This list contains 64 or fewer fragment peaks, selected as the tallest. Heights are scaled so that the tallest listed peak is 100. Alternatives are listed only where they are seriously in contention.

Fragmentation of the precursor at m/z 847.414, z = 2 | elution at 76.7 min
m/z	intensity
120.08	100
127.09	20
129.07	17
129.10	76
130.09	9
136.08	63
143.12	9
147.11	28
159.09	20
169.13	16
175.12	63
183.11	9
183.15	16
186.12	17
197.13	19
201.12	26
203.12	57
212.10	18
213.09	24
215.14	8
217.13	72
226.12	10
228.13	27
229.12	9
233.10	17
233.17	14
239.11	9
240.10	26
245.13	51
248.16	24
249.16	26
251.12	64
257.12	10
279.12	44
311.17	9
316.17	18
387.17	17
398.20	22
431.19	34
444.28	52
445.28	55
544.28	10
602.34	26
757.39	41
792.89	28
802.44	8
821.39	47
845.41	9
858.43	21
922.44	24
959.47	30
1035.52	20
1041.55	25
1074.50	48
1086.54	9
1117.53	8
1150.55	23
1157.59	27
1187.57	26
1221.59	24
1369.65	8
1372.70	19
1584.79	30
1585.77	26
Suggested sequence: EVPFADLTPM[+15.9949]EIGMK, tentative; else EVPFADLTPMEIGM[+15.9949]K, tentative
The site of the modification is ambiguous.
Source protein: Protein kinase domain-containing protein (DPMN_108067, A0A9D4K8C6); Protein positions: 386-400; Protein's organism: Dreissena polymorpha; Measured neutral mass: 1692.813 Da
Fragment ions for the leading candidate: 120.08 -> Imm-F | 129.10 -> y1-H2O | 821.39 -> y7 | 757.39 -> y7-CH4SO | 147.11 -> y1 | 1157.59 -> y11-CH4SO | 201.12 -> a2 | 1221.59 -> y11 | 922.44 -> y8 | 1150.55 -> y10 | 1035.52 -> y9 | 544.28 -> b5 | 229.12 -> b2 | 130.09 -> y1-NH3 | 1117.53 -> b10

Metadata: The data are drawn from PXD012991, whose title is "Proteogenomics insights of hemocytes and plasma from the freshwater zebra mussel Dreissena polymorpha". Derived from Dreissena polymorpha. Digestion protease: trypsin. Instrument: Q Exactive.